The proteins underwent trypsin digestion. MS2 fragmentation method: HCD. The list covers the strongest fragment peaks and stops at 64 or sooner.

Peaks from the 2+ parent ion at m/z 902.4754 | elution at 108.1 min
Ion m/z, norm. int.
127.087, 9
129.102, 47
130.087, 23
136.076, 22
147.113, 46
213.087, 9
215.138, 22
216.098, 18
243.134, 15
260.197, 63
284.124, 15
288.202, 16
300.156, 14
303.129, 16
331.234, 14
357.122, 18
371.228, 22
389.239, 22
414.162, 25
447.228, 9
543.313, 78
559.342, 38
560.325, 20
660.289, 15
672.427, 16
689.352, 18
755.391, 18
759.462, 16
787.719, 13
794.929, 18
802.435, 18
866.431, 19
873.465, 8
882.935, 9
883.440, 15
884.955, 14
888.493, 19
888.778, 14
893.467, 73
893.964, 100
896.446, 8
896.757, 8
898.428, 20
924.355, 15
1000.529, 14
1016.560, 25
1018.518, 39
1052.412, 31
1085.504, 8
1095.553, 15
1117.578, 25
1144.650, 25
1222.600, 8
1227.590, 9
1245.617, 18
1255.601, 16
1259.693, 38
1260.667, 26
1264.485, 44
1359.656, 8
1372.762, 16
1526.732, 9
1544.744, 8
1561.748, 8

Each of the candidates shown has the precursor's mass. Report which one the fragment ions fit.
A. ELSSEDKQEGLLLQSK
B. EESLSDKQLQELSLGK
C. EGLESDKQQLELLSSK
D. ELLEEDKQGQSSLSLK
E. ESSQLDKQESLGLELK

Answer: E
Matched fragment ions of the b and y series: 2 for A, 1 for B, 2 for C, 4 for D and 14 for E.

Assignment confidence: high, 99%
Interpreted peaks: 129.102 [y1-H2O] | 130.087 [y1-NH3] | 147.113 [y1] | 215.138 [internal-LE-CO] | 216.098 [internal-SQ] | 243.134 [internal-LE] | 260.197 [y2] | 300.156 [internal-GLE] | 303.129 [internal-SSQ] | 371.228 [y3-H2O] | 389.239 [y3] | 414.162 [b4-H2O] | 559.342 [y5] | 660.289 [b6] | 672.427 [y6] | 759.462 [y7] | 888.493 [y8] | 893.467 [precursor-H2O++] | 893.964 [precursor-NH3++] | 898.428 [b8-H2O] | 1016.560 [y9] | 1144.650 [y10] | 1227.590 [b11-H2O] | 1245.617 [b11] | 1259.693 [y11] | 1372.762 [y12] | 1526.732 [b14-H2O] | 1544.744 [b14]